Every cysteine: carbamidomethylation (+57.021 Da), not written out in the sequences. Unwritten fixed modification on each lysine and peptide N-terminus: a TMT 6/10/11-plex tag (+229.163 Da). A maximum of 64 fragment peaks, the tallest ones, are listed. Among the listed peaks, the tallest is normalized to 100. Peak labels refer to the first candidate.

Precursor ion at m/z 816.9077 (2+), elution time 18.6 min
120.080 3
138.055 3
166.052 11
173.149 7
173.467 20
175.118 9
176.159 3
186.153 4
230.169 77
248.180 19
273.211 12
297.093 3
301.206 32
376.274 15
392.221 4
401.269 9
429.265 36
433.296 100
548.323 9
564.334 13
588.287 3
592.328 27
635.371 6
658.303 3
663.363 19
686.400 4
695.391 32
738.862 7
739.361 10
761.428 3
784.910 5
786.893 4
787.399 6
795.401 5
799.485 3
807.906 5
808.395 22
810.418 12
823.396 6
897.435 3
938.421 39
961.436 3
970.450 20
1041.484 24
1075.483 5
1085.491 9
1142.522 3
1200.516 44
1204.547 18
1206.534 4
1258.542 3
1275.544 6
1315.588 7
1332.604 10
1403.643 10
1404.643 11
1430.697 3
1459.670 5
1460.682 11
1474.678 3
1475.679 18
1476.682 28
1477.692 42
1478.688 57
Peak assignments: [(120.080, "immonium F"), (230.169, "cleaved tag"), (273.211, "a(1)"), (301.206, "b(1)"), (376.274, "y(1)"), (401.269, "a(2)"), (429.265, "b(2)"), (433.296, "y(2)"), (548.323, "y(3)"), (564.334, "a(3)"), (592.328, "b(3)"), (635.371, "a(4)"), (663.363, "b(4)"), (695.391, "y(4)"), (795.401, "a(5)"), (807.906, "p-H2O++"), (808.395, "p-NH3++"), (810.418, "y(5)"), (823.396, "b(5)"), (938.421, "b(6)"), (970.450, "y(6)"), (1041.484, "y(7)"), (1085.491, "b(7)"), (1200.516, "b(8)"), (1204.547, "y(8)"), (1315.588, "y(9)-NH3"), (1332.604, "y(9)")]
Best match: AQYACDFN[+0.9840]GK
Certainty: near certain
Chemical formula: C66[13C]8H111N15[15N]2O22S | Matched intensity: 64% | Bonds covered: 9 of 9 | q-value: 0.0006 | Species: Chaetomium thermophilum | Observed mass: 1631.801 Da | Order not shown by the fragments: none

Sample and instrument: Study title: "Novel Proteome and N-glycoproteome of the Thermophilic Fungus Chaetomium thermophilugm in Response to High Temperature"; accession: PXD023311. Sample organism: Thermochaetoides thermophila. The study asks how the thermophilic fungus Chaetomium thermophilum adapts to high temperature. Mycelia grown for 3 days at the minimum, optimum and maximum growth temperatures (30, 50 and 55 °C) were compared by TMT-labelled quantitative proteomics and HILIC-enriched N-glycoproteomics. The peptides come from proteins digested with trypsin. Precursors were fragmented using HCD; instrument: Q Exactive Plus.